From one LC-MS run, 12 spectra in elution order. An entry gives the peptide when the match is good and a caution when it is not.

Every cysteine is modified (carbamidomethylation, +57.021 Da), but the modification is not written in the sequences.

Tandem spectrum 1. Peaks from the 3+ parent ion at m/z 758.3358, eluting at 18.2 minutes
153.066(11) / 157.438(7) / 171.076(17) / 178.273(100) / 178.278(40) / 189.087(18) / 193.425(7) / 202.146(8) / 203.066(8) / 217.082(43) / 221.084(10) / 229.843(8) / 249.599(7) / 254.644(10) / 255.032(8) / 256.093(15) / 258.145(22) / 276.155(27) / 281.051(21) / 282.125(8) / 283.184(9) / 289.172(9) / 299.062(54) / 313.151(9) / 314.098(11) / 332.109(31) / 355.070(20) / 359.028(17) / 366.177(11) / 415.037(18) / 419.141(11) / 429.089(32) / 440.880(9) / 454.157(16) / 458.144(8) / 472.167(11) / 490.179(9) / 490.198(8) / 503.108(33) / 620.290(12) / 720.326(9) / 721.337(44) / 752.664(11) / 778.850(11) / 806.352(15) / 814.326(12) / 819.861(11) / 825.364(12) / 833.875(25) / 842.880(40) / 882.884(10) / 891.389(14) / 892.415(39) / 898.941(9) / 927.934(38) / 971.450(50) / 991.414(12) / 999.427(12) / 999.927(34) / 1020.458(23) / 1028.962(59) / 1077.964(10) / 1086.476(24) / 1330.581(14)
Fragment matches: 1028.962 is y18^2, 971.450 is y17^2, 721.337 is y12^2, 217.082 is b2, 842.880 is y14^2, 892.415 is y15^2, 927.934 is y16^2, 332.109 is b3, 276.155 is y2, 833.875 is y14-H2O^2, 1086.476 is y19^2, 1020.458 is y18-NH3^2, 258.145 is y2-H2O, 189.087 is a2, 806.352 is y7, 1330.581 is b12, 891.389 is b16^2, 814.326 is b8-H2O, 620.290 is y5, 999.427 is b18^2, 419.141 is b4, 778.850 is y13^2, 472.167 is b5-H2O, 752.664 is p-NH3^3, 314.098 is b3-H2O, 882.884 is b16-NH3^2, 1077.964 is y19-NH3^2, 490.179 is b5, 203.066 is internal DS
Sequence: TDDSAVQDVRNEHADQTDEK
Estimated confidence: 0.99
Elemental formula: C89H141N29O41
Precursor mass error: +0.7 ppm

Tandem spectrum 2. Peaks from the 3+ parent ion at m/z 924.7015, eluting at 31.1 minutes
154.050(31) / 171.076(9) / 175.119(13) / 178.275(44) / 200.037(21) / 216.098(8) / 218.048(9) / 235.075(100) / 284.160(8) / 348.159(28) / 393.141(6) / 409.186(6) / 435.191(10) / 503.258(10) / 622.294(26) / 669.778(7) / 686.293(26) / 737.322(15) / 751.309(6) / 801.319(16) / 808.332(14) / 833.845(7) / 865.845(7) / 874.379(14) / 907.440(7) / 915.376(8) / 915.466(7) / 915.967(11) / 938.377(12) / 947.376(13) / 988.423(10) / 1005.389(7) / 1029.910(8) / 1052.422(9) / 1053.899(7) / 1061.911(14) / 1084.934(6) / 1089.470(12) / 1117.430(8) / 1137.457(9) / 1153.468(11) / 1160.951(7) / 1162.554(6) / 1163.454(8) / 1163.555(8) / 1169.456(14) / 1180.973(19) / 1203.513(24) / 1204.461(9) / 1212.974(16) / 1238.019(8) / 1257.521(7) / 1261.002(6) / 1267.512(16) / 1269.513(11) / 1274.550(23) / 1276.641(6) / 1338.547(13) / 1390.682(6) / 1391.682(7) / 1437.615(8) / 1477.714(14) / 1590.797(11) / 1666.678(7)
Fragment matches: 235.075 is b2, 348.159 is b3, 686.293 is y6, 622.294 is y6-CH4SO, 1203.513 is y11-CH4SO, 1274.550 is y12-CH4SO, 1180.973 is y21-CH4SO^2, 1212.974 is y21^2, 801.319 is y7, 1267.512 is y11, 737.322 is y7-CH4SO, 1169.456 is y20^2, 808.332 is y14^2, 874.379 is y8-CH4SO, 1061.911 is y18^2, 1338.547 is y12, 947.376 is y16^2, 175.119 is y1, 938.377 is y8, 1089.470 is y10-CH4SO, 1269.513 is y22^2, 1153.468 is y10, 988.423 is y9-CH4SO, 435.191 is b4, 171.076 is b2-CH4SO, 1052.422 is y9, 1137.457 is y20-CH4SO^2, 1204.461 is y21-NH3^2, 1437.615 is y13-CH4SO, 216.098 is internal SQ, 1029.910 is y18-CH4SO^2, 1117.430 is y19-NH3^2, 284.160 is b3-CH4SO, 915.376 is y16-CH4SO^2, 669.778 is y12^2, 1160.951 is y20-NH3^2, 865.845 is y15^2, 833.845 is y15-CH4SO^2, 1666.678 is y15-CH4SO, 393.141 is internal NDY, 409.186 is y3, 751.309 is y13^2, 1261.002 is y22-NH3^2
Sequence: SM(+15.99)ISSQNDYDNYANTNHDGGYSM(+15.99)R
Estimated confidence: 0.99
Elemental formula: C111H162N34O46S2
Precursor mass error: +0.1 ppm

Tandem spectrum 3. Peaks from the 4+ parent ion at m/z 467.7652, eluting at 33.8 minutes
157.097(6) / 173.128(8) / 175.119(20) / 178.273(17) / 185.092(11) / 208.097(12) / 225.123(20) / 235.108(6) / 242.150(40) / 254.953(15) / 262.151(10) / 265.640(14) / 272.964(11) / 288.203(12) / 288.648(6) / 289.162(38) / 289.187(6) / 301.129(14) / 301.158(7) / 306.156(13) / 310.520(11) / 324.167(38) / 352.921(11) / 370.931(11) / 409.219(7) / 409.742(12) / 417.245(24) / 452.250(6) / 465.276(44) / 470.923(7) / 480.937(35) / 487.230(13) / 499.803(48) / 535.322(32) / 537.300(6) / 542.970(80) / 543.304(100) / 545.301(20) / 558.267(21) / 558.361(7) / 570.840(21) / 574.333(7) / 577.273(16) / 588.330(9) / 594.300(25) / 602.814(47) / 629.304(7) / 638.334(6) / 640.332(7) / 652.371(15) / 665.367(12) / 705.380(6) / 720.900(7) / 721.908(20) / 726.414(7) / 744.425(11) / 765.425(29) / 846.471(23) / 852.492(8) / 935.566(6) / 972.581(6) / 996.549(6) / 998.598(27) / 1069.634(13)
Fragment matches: none
Sequence: unidentified

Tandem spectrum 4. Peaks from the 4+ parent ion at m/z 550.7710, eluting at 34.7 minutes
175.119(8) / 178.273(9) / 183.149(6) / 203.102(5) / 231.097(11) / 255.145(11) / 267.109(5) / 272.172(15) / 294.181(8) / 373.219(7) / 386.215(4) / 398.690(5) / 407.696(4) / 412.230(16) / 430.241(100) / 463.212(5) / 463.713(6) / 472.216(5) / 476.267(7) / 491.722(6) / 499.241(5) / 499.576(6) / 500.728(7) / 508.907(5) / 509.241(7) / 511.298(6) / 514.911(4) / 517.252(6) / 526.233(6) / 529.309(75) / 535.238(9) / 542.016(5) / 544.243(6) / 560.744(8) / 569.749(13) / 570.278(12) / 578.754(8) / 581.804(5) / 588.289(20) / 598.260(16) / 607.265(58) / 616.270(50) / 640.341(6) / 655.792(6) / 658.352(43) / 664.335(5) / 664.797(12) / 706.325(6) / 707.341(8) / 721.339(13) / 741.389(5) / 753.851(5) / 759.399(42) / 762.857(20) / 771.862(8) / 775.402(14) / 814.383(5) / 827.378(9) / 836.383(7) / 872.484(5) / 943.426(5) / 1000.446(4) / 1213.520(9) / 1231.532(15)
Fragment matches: 430.241 is y4, 529.309 is y5, 607.265 is b12-H2O^2, 616.270 is b12^2, 658.352 is y6, 759.399 is y7, 762.857 is b15-H2O^2, 588.289 is b5, 412.230 is y4-H2O, 1231.532 is b12, 272.172 is y2, 721.339 is b14^2, 570.278 is b5-H2O, 664.797 is b13^2, 255.145 is y2-NH3, 231.097 is internal TE, 1213.520 is b12-H2O, 535.238 is b10-H2O^2, 827.378 is b16-H2O^2, 578.754 is b11-H2O^2, 771.862 is b15^2, 175.119 is y1, 373.219 is y3, 836.383 is b16^2, 500.728 is b9^2, 476.267 is y9-H2O^2, 517.252 is b4, 544.243 is b10^2, 511.298 is y5-H2O, 640.341 is y6-H2O, 491.722 is b9-H2O^2, 463.713 is b8-H2O^2 M+1, 655.792 is b13-H2O^2, 472.216 is b8^2, 499.241 is b4-H2O, 943.426 is b8, 203.102 is internal TE-CO, 814.383 is b7, 872.484 is y8, 463.212 is b8-H2O^2, 267.109 is b2, 741.389 is y7-H2O, 398.690 is b7-H2O^2, 1000.446 is b9, 407.696 is b7^2, 514.911 is b15^3
Sequence: EHLHAPEEGSSGPLTEVGTPR
Estimated confidence: 0.99
Elemental formula: C93H146N28O34
Precursor mass error: -0.3 ppm

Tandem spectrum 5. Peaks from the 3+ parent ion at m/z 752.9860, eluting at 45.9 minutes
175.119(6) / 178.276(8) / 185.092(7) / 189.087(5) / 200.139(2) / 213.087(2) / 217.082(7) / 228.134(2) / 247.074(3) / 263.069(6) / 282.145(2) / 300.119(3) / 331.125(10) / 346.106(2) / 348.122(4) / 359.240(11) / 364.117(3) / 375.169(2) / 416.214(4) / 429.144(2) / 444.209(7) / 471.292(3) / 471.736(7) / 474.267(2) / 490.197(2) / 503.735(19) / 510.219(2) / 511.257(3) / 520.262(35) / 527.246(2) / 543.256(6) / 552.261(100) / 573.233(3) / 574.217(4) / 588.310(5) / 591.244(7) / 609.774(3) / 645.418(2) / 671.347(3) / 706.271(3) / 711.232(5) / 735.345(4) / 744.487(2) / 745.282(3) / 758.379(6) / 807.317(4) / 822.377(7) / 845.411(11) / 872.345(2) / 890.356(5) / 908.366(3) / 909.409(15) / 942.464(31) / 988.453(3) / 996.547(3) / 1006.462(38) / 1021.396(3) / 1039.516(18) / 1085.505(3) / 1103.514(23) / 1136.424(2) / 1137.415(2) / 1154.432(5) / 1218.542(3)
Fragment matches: 552.261 is y10^2, 1006.462 is y9, 520.262 is y10-CH4SO^2, 942.464 is y9-CH4SO, 1103.514 is y10, 503.735 is y9^2, 1039.516 is y10-CH4SO, 909.409 is y8, 359.240 is y3, 845.411 is y8-CH4SO, 331.125 is b3, 591.244 is b5, 822.377 is y7, 444.209 is b4, 217.082 is b2, 185.092 is internal PS, 471.736 is y9-CH4SO^2, 758.379 is y7-CH4SO, 175.119 is y1, 543.256 is y10-H2O^2, 263.069 is internal M(+15.99)D, 1154.432 is b10, 189.087 is a2, 588.310 is y5, 890.356 is b8-H2O, 735.345 is y6, 807.317 is b7, 416.214 is a4, 348.122 is internal TMD, 574.217 is b5-NH3, 364.117 is internal M(+15.99)DT, 908.366 is b8, 706.271 is b6, 1085.505 is y10-H2O, 671.347 is y6-CH4SO, 1218.542 is y11, 573.233 is b5-H2O, 247.074 is internal MD, 988.453 is y9-H2O, 609.774 is y11^2, 1021.396 is b9-H2O, 474.267 is y4, 228.134 is internal NL, 200.139 is internal NL-CO, 375.169 is internal NLM(+15.99), 1137.415 is b10-NH3, 1136.424 is b10-H2O, 346.106 is internal M(+15.99)DT-H2O, 282.145 is internal PPS, 213.087 is internal DP, 527.246 is b5-CH4SO, 490.197 is internal NLM(+15.99)D
Sequence: SENLM(+15.99)DTTMDPPSSM(+15.99)NDALR
Estimated confidence: 0.99
Elemental formula: C88H145N25O38S3
Precursor mass error: +0.8 ppm

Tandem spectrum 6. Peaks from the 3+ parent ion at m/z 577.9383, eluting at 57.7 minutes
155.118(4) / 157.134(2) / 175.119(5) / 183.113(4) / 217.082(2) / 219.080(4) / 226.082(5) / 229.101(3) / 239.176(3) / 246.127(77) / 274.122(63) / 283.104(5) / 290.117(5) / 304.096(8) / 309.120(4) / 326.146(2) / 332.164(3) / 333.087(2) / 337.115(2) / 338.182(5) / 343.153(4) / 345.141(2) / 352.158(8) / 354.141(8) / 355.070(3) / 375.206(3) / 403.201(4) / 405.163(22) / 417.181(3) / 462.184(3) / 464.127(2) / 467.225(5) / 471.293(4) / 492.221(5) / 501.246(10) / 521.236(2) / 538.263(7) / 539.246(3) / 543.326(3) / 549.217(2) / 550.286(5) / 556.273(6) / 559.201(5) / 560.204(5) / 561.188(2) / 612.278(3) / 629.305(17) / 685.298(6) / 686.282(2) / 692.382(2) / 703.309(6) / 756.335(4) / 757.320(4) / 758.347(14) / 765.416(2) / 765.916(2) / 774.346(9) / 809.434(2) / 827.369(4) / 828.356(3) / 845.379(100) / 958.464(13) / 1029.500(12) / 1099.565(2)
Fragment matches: 845.379 is y6, 629.305 is y4, 758.347 is y5, 958.464 is y7, 1029.500 is y8, 501.246 is y3, 774.346 is b8, 354.141 is b4-H2O, 538.263 is b6-H2O, 556.273 is b6, 703.309 is b7, 685.298 is b7-H2O, 467.225 is b5-H2O, 338.182 is y2, 226.082 is b2-H2O, 290.117 is internal AM(+15.99)A, 175.119 is y1, 283.104 is b3-H2O, 219.080 is internal AM(+15.99), 827.369 is y6-H2O, 756.335 is b8-H2O, 757.320 is b8-NH3, 403.201 is internal ALAM(+15.99), 332.164 is internal LAM(+15.99), 539.246 is b6-NH3, 828.356 is y6-NH3, 612.278 is y4-NH3, 217.082 is internal SE, 345.141 is internal SEQ, 686.282 is b7-NH3
Sequence: ENGALAM(+15.99)AISEQYYR
Estimated confidence: 0.99
Elemental formula: C74H114N20O26S
Precursor mass error: -0.2 ppm

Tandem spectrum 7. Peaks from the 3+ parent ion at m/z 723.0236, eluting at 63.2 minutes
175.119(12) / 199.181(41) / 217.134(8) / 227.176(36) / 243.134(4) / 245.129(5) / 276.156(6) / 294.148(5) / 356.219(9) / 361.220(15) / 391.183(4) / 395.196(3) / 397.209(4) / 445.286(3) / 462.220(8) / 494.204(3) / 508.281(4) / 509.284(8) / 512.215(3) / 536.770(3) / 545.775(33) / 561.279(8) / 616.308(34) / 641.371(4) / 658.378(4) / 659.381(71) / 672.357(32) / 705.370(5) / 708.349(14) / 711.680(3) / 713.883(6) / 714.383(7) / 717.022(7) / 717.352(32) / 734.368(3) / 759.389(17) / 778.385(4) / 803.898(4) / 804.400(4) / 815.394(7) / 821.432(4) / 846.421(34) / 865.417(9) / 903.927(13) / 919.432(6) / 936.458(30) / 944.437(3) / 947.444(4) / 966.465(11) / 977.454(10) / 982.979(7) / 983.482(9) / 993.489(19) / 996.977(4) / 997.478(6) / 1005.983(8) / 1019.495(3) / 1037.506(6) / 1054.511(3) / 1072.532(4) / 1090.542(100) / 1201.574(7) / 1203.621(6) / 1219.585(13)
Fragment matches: 846.421 is b13^2, 616.308 is y10^2, 717.352 is p-NH3^3, 936.458 is b7, 361.220 is y3, 708.349 is b5, 903.927 is b14^2, 175.119 is y1, 966.465 is y8-NH3, 865.417 is y7-NH3, 561.279 is b4, 1005.983 is y16^2, 717.022 is p-H2O^3, 997.478 is y16-NH3^2, 1037.506 is b8, 919.432 is b7-NH3, 804.400 is b6-NH3, 996.977 is b16^2, 803.898 is y13^2, 821.432 is b6, 947.444 is b15^2, 778.385 is y6-NH3, 1019.495 is b8-H2O
Sequence: RFQEFLDTFTSYRDSVR
Estimated confidence: 0.99
Elemental formula: C97H143N27O30
Precursor mass error: -0.2 ppm

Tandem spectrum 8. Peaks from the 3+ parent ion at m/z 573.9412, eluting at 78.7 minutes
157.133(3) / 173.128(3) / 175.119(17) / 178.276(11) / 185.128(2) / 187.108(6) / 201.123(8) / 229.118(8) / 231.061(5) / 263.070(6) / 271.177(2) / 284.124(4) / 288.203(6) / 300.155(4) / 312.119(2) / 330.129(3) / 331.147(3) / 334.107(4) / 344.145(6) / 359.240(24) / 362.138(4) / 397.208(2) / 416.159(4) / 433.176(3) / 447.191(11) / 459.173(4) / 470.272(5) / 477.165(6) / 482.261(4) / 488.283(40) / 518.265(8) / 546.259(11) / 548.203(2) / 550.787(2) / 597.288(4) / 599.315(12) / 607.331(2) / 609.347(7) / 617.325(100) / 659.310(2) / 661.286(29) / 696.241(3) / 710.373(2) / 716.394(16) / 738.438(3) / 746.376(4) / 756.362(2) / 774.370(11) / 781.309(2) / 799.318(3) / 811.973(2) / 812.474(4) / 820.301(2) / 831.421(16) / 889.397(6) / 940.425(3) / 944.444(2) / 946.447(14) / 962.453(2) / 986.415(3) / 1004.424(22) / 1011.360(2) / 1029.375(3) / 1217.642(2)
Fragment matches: 617.325 is y5, 488.283 is y4, 661.286 is b6, 359.240 is y3, 1004.424 is b9, 175.119 is y1, 716.394 is y6, 831.421 is y7, 946.447 is y8, 599.315 is y5-H2O, 774.370 is b7, 546.259 is b5, 447.191 is b4, 518.265 is a5, 201.123 is internal DI-CO, 229.118 is internal DI, 288.203 is y2, 889.397 is b8, 344.145 is internal DID, 263.070 is internal DM(+15.99), 477.165 is internal DM(+15.99)VD, 470.272 is y4-H2O, 231.061 is internal DD, 334.107 is internal ADM(+15.99), 362.138 is internal DM(+15.99)V, 482.261 is b5-CH4SO, 459.173 is internal DIDD, 746.376 is a7, 300.155 is b3, 597.288 is b6-CH4SO, 330.129 is internal DDV, 940.425 is b9-CH4SO, 433.176 is internal ADM(+15.99)V, 157.133 is a2, 986.415 is b9-H2O, 756.362 is b7-H2O, 185.128 is b2, 271.177 is y2-NH3, 710.373 is b7-CH4SO
Sequence: LADM(+15.99)VDIDDVEEALR
Estimated confidence: 0.99
Elemental formula: C71H118N18O29S
Precursor mass error: -0.9 ppm

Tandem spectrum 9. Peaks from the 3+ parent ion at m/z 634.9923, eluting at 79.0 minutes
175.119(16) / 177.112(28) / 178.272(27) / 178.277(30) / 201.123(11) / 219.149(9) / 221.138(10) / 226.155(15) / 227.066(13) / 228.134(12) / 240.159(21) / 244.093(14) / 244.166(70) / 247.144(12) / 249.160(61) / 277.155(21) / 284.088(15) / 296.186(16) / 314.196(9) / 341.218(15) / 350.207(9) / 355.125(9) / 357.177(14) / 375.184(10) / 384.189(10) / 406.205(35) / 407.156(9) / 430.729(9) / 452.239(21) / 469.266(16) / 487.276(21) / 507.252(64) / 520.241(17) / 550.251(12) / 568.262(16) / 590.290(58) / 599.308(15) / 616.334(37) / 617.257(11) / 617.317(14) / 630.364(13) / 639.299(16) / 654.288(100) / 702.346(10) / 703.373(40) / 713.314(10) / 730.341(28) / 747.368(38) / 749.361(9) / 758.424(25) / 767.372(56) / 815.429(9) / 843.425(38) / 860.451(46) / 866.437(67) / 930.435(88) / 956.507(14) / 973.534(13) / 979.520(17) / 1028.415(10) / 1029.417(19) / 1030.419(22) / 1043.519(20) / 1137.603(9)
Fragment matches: 654.288 is y6, 930.435 is y8, 866.437 is y8-CH4SO, 507.252 is y5, 249.160 is a2, 590.290 is y6-CH4SO, 767.372 is y7, 860.451 is b7, 703.373 is y7-CH4SO, 843.425 is b7-NH3, 747.368 is b6, 406.205 is y4, 730.341 is b6-NH3, 277.155 is b2, 1043.519 is y9, 520.241 is b4, 979.520 is y9-CH4SO, 175.119 is y1, 341.218 is internal LNL, 244.093 is internal NE, 956.507 is b8-NH3, 357.177 is internal NEL, 973.534 is b8, 228.134 is internal LN, 384.189 is y7^2, 375.184 is y7-H2O^2, 749.361 is y7-H2O, 407.156 is internal YNE
Sequence: IYNELNLLYIM(+15.99)TGSSR
Estimated confidence: 0.99
Elemental formula: C84H135N21O27S
Precursor mass error: -0.3 ppm

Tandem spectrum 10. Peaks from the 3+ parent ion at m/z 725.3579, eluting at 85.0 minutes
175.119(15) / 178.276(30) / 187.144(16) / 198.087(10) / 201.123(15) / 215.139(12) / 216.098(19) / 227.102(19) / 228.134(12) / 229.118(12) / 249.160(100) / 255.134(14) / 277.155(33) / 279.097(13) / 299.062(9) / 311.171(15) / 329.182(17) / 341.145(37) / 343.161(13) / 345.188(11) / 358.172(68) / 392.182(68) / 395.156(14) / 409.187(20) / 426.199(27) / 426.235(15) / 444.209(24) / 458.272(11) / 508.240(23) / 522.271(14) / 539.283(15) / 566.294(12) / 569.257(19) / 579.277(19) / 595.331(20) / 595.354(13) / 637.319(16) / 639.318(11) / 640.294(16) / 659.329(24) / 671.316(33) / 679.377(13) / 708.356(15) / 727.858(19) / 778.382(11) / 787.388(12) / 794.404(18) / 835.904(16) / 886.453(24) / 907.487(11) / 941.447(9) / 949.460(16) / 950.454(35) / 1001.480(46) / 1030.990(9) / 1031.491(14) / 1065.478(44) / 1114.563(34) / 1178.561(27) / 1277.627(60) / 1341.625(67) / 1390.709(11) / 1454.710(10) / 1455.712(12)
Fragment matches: 249.160 is a2, 392.182 is b3, 1341.625 is y10, 1277.627 is y10-CH4SO, 1001.480 is y8-CH4SO, 1065.478 is y8, 950.454 is y7, 1114.563 is y9-CH4SO, 277.155 is b2, 671.316 is y10^2, 1178.561 is y9, 444.209 is internal DLNT, 886.453 is y7-CH4SO, 659.329 is y5, 595.331 is y5-CH4SO, 409.187 is y3, 727.858 is y11^2, 329.182 is internal LNT, 949.460 is y15^2, 311.171 is internal LNT-H2O, 175.119 is y1, 1031.491 is y16^2 M+1, 522.271 is y4, 343.161 is internal DLN, 787.388 is y6, 1455.712 is y11 M+1, 458.272 is y4-CH4SO, 778.382 is y12^2, 345.188 is y3-CH4SO, 1390.709 is y11-CH4SO, 639.318 is y10-CH4SO^2, 1454.710 is y11, 1030.990 is y16^2
Sequence: IYDLNTIYIDYQHLSM(+15.99)R
Estimated confidence: 0.99
Elemental formula: C98H148N24O30S
Precursor mass error: +0.2 ppm

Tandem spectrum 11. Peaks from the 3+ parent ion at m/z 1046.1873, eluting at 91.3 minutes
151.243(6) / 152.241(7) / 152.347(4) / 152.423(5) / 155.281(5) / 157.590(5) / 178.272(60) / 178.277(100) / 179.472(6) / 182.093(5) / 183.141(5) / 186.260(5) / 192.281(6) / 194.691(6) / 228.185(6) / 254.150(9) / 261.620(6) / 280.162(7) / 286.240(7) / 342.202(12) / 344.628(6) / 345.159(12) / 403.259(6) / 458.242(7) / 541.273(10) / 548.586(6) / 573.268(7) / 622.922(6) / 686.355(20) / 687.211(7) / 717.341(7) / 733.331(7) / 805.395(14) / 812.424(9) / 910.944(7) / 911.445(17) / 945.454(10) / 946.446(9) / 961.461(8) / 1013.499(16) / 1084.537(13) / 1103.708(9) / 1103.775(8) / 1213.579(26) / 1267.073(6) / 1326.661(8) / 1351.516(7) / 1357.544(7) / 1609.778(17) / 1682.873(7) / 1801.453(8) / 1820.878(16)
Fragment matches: 1213.579 is y11, 686.355 is b6, 1609.778 is y15, 1013.499 is y9, 1820.878 is y17, 805.395 is y15^2, 1084.537 is y10, 342.202 is internal ILD, 345.159 is b3, 541.273 is y4, 812.424 is y7, 1326.661 is y12, 961.461 is y18^2, 458.242 is b4, 910.944 is y17^2, 573.268 is b5
Sequence: ACILDILLSSETPNPDAIEASNGTIQEHK
Estimated confidence: 0.90
Elemental formula: C133H218N36O49S
Precursor mass error: +0.2 ppm

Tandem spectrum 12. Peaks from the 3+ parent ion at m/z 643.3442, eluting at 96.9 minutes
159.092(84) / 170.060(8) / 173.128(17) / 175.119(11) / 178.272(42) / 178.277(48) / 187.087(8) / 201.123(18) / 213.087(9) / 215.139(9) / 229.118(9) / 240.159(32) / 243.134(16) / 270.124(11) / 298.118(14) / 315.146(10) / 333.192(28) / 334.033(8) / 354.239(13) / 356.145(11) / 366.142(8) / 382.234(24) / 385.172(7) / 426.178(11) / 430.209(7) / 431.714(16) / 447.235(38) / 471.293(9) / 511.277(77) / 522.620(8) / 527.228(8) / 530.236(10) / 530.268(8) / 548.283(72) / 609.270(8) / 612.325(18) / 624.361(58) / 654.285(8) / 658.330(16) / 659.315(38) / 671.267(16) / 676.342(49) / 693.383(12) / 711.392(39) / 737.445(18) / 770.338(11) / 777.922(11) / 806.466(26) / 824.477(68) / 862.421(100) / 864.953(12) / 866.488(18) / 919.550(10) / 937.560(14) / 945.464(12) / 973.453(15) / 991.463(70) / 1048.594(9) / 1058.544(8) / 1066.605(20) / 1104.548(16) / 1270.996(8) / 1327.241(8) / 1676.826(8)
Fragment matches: none
Sequence: unassigned

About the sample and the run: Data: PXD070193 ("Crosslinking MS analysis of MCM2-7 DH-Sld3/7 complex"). Organism: Saccharomyces cerevisiae. Experimental condition: run type: fraction series; material: purified MCM2-7 double hexamer-Sld3/Sld7 protein complex; treatment: BS3 crosslinking; dose: 5 mM BS3; extract: tryptic peptides, size exclusion enriched crosslinked peptides; fraction: SEC fraction 10. Digestion of the proteins employed trypsin. Source instrument: Orbitrap Fusion Lumos.